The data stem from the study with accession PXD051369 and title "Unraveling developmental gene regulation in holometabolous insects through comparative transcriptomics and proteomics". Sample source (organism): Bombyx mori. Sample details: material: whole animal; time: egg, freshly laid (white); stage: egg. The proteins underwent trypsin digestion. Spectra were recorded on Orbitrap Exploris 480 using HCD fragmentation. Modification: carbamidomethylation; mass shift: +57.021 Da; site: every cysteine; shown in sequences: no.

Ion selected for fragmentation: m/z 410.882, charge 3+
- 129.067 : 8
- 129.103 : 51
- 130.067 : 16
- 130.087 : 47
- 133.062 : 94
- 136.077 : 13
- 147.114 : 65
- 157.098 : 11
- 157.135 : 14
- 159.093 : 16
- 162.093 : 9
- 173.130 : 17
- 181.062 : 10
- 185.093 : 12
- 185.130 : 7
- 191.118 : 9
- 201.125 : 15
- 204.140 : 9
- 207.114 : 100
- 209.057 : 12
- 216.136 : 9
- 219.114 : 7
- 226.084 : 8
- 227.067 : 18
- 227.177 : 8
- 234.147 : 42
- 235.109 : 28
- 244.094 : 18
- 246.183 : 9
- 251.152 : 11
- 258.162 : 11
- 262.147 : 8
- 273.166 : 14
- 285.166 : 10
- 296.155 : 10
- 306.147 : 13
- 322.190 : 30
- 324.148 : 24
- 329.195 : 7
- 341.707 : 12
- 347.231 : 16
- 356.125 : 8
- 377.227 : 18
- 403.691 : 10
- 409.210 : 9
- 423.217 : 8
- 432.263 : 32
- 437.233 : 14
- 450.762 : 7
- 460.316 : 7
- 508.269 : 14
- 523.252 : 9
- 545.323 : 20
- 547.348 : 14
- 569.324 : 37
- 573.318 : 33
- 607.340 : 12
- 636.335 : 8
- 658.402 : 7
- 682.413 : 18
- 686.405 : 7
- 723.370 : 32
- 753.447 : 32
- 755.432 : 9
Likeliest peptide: DQSFALHWVK - confident, 99%
Molecular formula: C58H83N15O15; Calculated monoisotopic mass: 1229.6193 Da; Explained intensity: 39%; Protein match: Carboxylic ester hydrolase (Bmcce-7, E1CGA6); Residues: 175-184; Species: Bombyx mori; Stretches of unproven order: D1-Q2
Fragment assignments:
129.10 → y(1)-H2O+
130.09 → y(1)-NH3+
147.11 → y(1)+
159.09 → immonium W
226.08 → b(2)-H2O+
227.07 → b(2)-NH3+
244.09 → b(2)+
246.18 → y(2)+
285.17 → y(4)++
306.15 → internal-SFA
322.19 → internal-ALH
341.71 → y(5)++
377.23 → y(6)++
423.22 → internal-HWV
432.26 → y(3)+
437.23 → internal-LHW
450.76 → y(7)++
508.27 → internal-ALHW
569.32 → y(4)+
682.41 → y(5)+
753.45 → y(6)+
Looks chimeric with: ATRPFLSLISK, charge 3, m/z 411.59; its peaks: y(2)+ 234.15, b(3)+ 329.20, y(3)+ 347.23, y(4)+ 460.32, y(5)+ 547.35, b(5)+ 573.32, b(6)+ 686.41